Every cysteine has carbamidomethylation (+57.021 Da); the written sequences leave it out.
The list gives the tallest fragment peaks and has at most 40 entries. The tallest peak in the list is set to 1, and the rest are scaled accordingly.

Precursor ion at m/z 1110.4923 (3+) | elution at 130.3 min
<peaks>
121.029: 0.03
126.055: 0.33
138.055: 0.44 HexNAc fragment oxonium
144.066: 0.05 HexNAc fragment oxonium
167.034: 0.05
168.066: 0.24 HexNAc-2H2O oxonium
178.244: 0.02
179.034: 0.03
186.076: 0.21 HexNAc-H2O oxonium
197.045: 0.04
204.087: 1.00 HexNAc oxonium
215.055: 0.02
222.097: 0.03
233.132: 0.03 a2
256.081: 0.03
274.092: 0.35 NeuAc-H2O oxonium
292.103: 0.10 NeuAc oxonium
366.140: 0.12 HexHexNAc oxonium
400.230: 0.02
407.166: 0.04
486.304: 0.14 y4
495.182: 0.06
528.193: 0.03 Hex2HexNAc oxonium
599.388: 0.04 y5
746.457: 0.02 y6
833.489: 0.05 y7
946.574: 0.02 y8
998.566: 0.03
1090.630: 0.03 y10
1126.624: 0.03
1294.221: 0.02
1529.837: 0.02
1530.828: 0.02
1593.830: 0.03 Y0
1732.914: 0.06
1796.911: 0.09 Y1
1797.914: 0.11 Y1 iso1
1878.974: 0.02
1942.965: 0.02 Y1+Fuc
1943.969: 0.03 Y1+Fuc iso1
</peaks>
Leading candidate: M(ox)IEN(HexNAc4Hex3Fuc1NeuAc1)GSLSFLPTLR (0.90)
Modified residues: oxidation on M1 and an N-glycan of composition HexNAc4Hex3Fuc1NeuAc1 on N4 | Calculated monoisotopic mass: 3328.4525 Da | Precursor error: +0.8 ppm | Share of listed intensity explained: 78% | Organism: Homo sapiens

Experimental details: Taxonomy: Homo sapiens. Conditions of this sample: material: intervertebral disc; extract: 4M guanidine hydrochloride extract, tryptic peptides; fraction: high pH reversed-phase fraction 2. The digesting enzyme was trypsin. Data were collected with HCD fragmentation on Orbitrap Fusion Lumos.